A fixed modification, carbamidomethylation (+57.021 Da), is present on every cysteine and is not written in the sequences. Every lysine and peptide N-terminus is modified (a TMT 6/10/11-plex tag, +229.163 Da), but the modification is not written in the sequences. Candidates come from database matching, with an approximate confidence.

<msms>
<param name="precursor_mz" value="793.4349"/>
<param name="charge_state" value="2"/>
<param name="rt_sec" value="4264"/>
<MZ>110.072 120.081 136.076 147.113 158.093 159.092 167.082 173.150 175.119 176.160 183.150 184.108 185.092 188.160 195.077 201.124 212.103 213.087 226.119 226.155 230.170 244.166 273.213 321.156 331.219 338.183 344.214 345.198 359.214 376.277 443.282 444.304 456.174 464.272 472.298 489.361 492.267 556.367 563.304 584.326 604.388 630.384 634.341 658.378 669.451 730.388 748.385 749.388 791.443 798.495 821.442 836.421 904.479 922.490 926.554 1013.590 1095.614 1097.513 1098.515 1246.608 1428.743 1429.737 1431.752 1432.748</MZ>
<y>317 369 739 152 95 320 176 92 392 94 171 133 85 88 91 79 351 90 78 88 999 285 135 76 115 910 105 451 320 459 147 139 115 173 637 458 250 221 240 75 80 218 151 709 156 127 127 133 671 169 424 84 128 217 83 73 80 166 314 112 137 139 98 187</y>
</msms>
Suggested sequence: DFAANSFDIK (confident)
Modified residues: only the fixed ones; Formula: C67[13C]8H114N14[15N]2O21; Theoretical neutral mass: 1584.8554 Da; Matched intensity: 26%; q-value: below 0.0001
Assigned peaks:
230.17 → tag ion
376.28 → y1+
489.36 → y2+
345.20 → b1+
120.08 → imm(F)
492.27 → b2+
563.30 → b3+
464.27 → a2+
1097.51 → b8+
634.34 → b4+
748.39 → b5+
604.39 → y3+

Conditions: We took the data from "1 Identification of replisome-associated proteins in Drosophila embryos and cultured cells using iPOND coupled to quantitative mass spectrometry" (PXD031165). This sample is of Drosophila melanogaster origin. Sample conditions: extract: iPOND streptavidin pull-down of EdU-labelled nascent chromatin; multiplexed conditions: EdU pulse and thymidine chase replicates. The sample was digested using trypsin. The spectra were recorded with HCD fragmentation.